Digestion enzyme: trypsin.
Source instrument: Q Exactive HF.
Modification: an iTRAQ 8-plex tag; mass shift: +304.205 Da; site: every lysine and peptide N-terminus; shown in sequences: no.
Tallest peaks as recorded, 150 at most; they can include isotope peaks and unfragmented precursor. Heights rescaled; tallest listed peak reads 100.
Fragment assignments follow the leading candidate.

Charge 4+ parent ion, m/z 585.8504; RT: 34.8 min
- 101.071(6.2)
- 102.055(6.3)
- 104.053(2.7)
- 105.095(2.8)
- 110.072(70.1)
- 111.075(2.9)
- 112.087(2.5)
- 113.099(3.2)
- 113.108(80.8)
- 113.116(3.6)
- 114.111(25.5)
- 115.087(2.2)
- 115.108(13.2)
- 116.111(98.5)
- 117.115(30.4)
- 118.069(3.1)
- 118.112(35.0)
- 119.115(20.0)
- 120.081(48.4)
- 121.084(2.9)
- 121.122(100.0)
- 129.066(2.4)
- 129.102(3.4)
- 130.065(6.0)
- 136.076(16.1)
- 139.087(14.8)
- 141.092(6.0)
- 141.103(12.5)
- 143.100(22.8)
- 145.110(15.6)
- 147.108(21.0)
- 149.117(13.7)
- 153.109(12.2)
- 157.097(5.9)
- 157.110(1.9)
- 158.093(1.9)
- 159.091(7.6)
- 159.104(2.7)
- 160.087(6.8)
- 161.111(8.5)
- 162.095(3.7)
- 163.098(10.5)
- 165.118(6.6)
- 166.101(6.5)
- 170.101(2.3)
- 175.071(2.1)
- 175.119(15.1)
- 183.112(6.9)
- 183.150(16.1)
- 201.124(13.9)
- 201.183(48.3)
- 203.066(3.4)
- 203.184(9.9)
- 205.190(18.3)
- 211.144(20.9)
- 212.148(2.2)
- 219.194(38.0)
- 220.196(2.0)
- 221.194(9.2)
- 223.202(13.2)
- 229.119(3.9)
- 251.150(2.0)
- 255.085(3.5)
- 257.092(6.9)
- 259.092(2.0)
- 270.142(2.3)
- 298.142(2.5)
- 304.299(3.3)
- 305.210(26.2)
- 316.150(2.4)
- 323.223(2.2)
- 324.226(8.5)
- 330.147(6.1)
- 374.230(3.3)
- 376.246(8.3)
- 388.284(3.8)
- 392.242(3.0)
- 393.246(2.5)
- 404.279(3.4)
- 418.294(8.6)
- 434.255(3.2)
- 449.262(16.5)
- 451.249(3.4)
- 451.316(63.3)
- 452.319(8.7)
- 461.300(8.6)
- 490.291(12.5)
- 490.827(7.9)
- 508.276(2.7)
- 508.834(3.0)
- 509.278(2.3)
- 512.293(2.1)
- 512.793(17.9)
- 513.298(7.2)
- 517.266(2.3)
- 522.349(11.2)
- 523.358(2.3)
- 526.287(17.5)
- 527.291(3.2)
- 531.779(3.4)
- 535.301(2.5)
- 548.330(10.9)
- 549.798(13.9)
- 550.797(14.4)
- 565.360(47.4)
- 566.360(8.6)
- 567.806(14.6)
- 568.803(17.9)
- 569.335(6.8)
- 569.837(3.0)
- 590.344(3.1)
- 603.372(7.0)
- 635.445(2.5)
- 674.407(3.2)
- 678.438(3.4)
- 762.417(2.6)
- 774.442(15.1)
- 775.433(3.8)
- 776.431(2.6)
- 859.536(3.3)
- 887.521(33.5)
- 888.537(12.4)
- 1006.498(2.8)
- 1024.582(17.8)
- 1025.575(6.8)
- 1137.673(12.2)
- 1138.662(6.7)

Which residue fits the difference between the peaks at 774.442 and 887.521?
Taking the difference yields 113.079, in agreement with leucine or isoleucine (L/I), residue mass 113.084.

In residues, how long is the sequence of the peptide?
17 residues in total.

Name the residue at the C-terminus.
It is lysine (K).

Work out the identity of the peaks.
y1+ +K = 451.316, y2+ +N = 565.360, y3+ +L = 678.438, b1+ +A = 376.246, b3+ +GG = 490.291, b4+ +L = 603.372, b6+ +GN = 774.442, b7+ +I = 887.521, b8+ +H = 1024.582, b8++ = 512.793, b9+ +I = 1137.673, b9++ = 569.335, b11++ +PL = 674.407, y2-NH3+ = 548.330, internal-LSD = 316.150, internal-IPL = 324.226, internal-PLLSD = 526.287, immonium H = 110.072, cleaved tag = 305.210, reporter = 113.108, reporter = 113.116, reporter = 114.111, reporter = 115.108, reporter = 116.111, reporter = 117.115, reporter = 118.112, reporter = 119.115, reporter = 121.122, immonium H M+1 = 111.075, y1+ M+1 = 452.319, b8++ M+1 = 513.298, internal-PLLSD M+1 = 527.291, y2+ M+1 = 566.360, b9++ M+1 = 569.837

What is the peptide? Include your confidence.
  AGGLGNIHIPLLSDLNK, 99%